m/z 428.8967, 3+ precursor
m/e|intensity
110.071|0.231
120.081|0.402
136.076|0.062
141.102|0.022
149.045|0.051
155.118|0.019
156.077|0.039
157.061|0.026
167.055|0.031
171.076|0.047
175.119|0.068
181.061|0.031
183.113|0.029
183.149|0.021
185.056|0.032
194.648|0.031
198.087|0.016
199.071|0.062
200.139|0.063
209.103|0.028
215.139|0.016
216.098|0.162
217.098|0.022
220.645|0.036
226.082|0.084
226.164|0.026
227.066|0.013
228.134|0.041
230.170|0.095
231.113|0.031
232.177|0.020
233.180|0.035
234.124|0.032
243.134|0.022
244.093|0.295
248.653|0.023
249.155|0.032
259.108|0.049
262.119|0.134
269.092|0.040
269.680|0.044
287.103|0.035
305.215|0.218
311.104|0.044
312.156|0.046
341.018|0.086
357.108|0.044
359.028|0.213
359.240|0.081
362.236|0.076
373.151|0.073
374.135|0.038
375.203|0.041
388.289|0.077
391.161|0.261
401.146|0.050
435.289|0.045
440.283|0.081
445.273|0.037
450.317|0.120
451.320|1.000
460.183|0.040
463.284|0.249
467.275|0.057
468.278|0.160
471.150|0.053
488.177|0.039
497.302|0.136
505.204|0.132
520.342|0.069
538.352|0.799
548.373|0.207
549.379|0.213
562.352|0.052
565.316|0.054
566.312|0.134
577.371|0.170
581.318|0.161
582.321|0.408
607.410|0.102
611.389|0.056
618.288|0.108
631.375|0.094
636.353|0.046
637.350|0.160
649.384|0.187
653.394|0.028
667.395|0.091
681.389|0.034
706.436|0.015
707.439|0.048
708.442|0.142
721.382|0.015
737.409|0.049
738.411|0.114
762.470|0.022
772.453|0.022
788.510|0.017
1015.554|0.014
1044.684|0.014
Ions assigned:
451.320 y1
538.352 y2
120.081 F immonium
244.093 b2
391.161 b3
305.215 intact tag
649.384 y3-18
216.098 a2
505.204 b4
618.288 b5
667.395 y3
226.082 b2-18
373.151 b3-18
520.342 y2-18
269.680 y2^2
375.203 int(FNL)
488.177 b4-17
374.135 b3-17
226.164 y1^2
762.470 y4-18
227.066 b2-17
Suggested sequence: NEFNLESK[+304.2071] [0.99]
Formula: C50[13C]7H90N12[15N]2O19
Calculated mass: 1283.6682 Da
Intensity explained: 42%
Cleavages seen: 6 of 7
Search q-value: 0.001

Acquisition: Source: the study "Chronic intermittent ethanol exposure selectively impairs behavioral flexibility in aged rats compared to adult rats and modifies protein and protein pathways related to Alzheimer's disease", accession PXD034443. Taxonomy: Rattus norvegicus. Recorded for this sample: material: hippocampus; time: young adult (8 weeks old at start); tmt mix: ethanol gavage and water gavage rats; fraction: 12. Enzymatic digestion was performed using trypsin. Recorded on Q Exactive HF.